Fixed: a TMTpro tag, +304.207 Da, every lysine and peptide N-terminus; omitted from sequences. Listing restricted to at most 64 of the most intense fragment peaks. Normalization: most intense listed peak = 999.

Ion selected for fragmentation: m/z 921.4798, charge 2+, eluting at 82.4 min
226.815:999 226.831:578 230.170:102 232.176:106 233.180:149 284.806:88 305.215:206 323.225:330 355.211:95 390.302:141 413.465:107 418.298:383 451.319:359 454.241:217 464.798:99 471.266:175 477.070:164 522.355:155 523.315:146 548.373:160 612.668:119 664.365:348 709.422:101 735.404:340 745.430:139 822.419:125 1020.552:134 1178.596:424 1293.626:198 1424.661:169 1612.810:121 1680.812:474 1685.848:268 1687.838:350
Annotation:
  471.266 y4
  822.419 y7
  1178.596 y10
  1293.626 y11
  1424.661 y12
  418.298 b1
  664.365 b3
  735.404 b4
  1020.552 b6
  454.241 y4-NH3
  390.302 a1
  305.215 whole tag
Peptide matches:
1. LMDAWVTYSPAQR 99%
Chemical formula: C77[13C]7H129N19[15N]2O23S | Calculated mass: 1840.9466 Da | Share of listed intensity explained: 35% | Cleavages seen: 6 of 12 | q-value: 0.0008 | Protein's organism: Bdellovibrio bacteriovorus | Order taken from the database: W5-V6, T7-S9, P10-R13

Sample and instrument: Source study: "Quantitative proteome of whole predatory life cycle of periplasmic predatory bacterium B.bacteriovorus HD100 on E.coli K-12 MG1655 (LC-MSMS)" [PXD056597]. Source species: Bdellovibrio bacteriovorus HD100. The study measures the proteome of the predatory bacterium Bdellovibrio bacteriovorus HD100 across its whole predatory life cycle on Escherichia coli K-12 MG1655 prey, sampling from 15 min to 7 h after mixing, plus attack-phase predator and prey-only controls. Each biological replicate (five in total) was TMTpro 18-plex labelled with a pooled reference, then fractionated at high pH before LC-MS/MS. Peptides were generated by digestion with trypsin. MS/MS acquired on Orbitrap Fusion Lumos.